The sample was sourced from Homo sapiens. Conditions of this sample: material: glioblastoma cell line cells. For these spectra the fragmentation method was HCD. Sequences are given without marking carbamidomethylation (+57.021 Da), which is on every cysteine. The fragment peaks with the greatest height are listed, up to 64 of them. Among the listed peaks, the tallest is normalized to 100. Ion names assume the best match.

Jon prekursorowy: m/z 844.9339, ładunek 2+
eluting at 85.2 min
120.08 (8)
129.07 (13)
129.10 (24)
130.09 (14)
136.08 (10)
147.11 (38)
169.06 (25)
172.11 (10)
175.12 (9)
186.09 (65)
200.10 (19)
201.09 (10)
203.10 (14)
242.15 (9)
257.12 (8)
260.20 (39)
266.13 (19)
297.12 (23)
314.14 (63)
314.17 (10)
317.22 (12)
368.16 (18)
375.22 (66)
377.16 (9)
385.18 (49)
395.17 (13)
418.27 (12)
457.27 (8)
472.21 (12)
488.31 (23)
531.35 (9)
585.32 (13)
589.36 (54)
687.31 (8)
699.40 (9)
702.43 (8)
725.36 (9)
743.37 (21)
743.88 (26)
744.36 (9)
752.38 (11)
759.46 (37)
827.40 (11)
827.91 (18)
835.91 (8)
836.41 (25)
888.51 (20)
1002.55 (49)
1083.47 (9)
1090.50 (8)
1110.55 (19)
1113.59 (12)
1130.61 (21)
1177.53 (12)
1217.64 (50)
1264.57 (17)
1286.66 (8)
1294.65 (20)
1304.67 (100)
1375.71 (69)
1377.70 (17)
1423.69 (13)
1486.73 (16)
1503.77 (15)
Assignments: 129.10 (y1-H2O) | 130.09 (y1-NH3) | 147.11 (y1) | 169.06 (b2-NH3) | 172.11 (internal QA-CO) | 186.09 (b2) | 200.10 (internal QA) | 257.12 (internal QQ) | 260.20 (y2) | 297.12 (b3-NH3) | 314.14 (b3) | 368.16 (b4-NH3) | 375.22 (y3) | 385.18 (b4) | 472.21 (b5) | 488.31 (y4) | 589.36 (y5) | 687.31 (b7) | 702.43 (y6) | 743.88 (y14-NH3^2+) | 752.38 (y14^2+) | 759.46 (y7) | 836.41 (parent-NH3^2+) | 888.51 (y8) | 1002.55 (y9) | 1083.47 (b11-NH3) | 1113.59 (y10-NH3) | 1130.61 (y10) | 1217.64 (y11) | 1286.66 (y12-H2O) | 1304.67 (y12) | 1375.71 (y13) | 1486.73 (y14-NH3) | 1503.77 (y14)
Top hit: GQQASSQNEGLTIDLK
Posterior probability: 99%
Molecular formula: C69H117N21O28
Error: +9.2 ppm
Explained intensity: 74%
Bonds covered: 14 of 15
Source protein: Non-POU domain-containing octamer-binding protein (NONO, Q15233)
Residues: 45-60
Measured neutral mass: 1687.853 Da
Order taken from the database: G1-Q2